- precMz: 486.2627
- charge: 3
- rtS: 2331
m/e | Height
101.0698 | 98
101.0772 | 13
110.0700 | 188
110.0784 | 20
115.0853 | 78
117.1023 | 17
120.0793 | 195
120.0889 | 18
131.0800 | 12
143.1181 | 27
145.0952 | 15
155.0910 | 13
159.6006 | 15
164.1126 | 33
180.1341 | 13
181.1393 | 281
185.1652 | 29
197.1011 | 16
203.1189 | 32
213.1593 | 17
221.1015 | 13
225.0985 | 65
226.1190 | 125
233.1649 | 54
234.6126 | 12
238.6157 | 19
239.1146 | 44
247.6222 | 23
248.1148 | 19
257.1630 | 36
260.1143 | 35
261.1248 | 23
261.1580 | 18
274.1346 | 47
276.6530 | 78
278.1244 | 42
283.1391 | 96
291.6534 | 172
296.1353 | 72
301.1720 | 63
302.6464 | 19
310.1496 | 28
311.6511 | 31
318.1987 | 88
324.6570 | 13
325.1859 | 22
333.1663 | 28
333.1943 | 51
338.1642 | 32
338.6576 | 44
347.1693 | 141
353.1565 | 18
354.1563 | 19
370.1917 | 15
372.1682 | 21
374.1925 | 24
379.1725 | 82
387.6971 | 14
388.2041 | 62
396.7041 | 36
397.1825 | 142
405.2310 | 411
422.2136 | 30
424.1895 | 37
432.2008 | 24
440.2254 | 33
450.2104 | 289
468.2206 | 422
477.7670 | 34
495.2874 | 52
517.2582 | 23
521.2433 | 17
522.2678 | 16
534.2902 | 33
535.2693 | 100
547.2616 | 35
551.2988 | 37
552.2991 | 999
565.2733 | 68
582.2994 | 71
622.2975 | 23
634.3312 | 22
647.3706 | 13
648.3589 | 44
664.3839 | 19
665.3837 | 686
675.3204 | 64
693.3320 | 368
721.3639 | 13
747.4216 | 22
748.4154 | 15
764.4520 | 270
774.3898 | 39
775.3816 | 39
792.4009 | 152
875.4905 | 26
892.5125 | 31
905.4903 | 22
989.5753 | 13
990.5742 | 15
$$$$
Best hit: ASHTAPQVLFSHR[Label:13C(6)] [99%]
Modifications: a heavy SILAC label on R13
Chemical formula: C58[13C]6H99N21O18
Precursor mass error: -1.1 ppm
Matched intensity: 86%
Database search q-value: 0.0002
Source protein: Actin-related protein 2/3 complex subunit 2 (ARPC2, O15144)
Protein positions: 191-203
Species: Homo sapiens
Precursor neutral mass: 1455.766 Da
Order taken from the database: A1-H3
Fragment ions: y4+ 552.2991, y5+ 665.3837, b5+ 468.2206, y3+ 405.2310, b7+ 693.3320, b5-H2O+ 450.2104, y1+ 181.1393, y6+ 764.4520, immonium F 120.0793, immonium H 110.0700, b8+ 792.4009, b4+ 397.1825, b7++ 347.1693, internal PQ 226.1190, y4-NH3+ 535.2693, immonium Q 101.0698, b6++ 283.1391, y2+ 318.1987, b4-H2O+ 379.1725, y4++ 276.6530, b3+ 296.1353, b6+ 565.2733, internal SH 225.0985, b7-H2O+ 675.3204, y2-NH3+ 301.1720, y3-NH3+ 388.2041, internal LF-CO 233.1649, y8++ 495.2874, y5++ 333.1943, b6-H2O++ 274.1346, b7-NH3++ 338.6576, internal HT 239.1146, y5-NH3+ 648.3589, b3-H2O+ 278.1244, b8-NH3+ 775.3816, b8-H2O+ 774.3898, b8++ 396.7041, b6-H2O+ 547.2616, a5+ 440.2254, y1-NH3+ 164.1126, y4-H2O+ 534.2902, y3++ 203.1189, b7-H2O++ 338.1642, y7+ 892.5125, internal VL-CO 185.1652, internal HTA 310.1496, y7-NH3+ 875.4905, y6-NH3+ 747.4216, internal PQV 325.1859, b9+ 905.4903, internal FSH 372.1682, internal FSH-H2O 354.1563, internal LF 261.1580, internal VL 213.1593, y2++ 159.6006, b8-H2O++ 387.6971, y5-H2O+ 647.3706, internal HT-H2O 221.1015, b5++ 234.6126, a2+ 131.0800

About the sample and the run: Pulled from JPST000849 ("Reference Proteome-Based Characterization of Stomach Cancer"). Species of origin: Homo sapiens. The sample: strain: SNU-1; material: cells; health: stomach cancer; fraction: fraction 7. Digestion protease: trypsin. The peptide ions were fragmented by HCD; the mass spectrometer was Q Exactive.